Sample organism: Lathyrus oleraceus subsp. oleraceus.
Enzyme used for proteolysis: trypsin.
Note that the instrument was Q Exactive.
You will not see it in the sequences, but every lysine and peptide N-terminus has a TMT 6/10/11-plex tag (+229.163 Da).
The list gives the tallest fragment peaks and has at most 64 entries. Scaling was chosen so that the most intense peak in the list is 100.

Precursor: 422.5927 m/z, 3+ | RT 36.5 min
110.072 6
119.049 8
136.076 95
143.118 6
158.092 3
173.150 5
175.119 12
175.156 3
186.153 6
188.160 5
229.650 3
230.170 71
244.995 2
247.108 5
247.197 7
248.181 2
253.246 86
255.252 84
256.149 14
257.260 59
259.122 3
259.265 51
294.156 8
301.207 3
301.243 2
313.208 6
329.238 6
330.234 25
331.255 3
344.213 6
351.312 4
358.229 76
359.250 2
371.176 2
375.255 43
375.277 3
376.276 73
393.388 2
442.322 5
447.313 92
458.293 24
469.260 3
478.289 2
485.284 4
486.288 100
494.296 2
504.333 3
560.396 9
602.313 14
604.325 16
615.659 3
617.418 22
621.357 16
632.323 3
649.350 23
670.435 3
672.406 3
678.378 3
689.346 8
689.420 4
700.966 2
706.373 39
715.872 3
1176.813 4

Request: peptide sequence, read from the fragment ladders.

Precursor m/z = 422.5927, charge = 3+, neutral mass = 1264.756 Da.

y ladder from the C-terminus, baseline water + proton = 19.018:
y1 376.276: +357.258 = K(+229.16)
y2 447.313: +71.037 = A
y3 560.396: +113.083 = L/I
y4 617.418: +57.022 = G
Remainder from the last y ion to MH+: 648.35 = residues left unassigned

The b ladder begins at 1.007 (a proton) and is read from the N-terminus:
b1 358.229: +357.222 = Q with the terminal +229.16
b2 486.288: +128.059 = Q
b3 649.350: +163.062 = Y
b4 706.373: +57.023 = G
From the final b ion to the whole peptide (MH+ minus water): 541.38 = residues left unassigned

The matched peptide reads QQYGLAK and has a calculated mass of 1264.755 Da. These steps cannot tell L from I.

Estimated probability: 99%
Fragment assignments: y1 (376.276); y2 (447.313); y3 (560.396); y4 (617.418); b1 (358.229); b2 (486.288); b3 (649.350); b4 (706.373); y1-NH3 (359.250); b2-NH3 (469.260); b3-NH3 (632.323); b4-NH3 (689.346); a1 (330.234); a2 (458.293); a3 (621.357); a4 (678.378); imm Y (136.076); intact tag (230.170)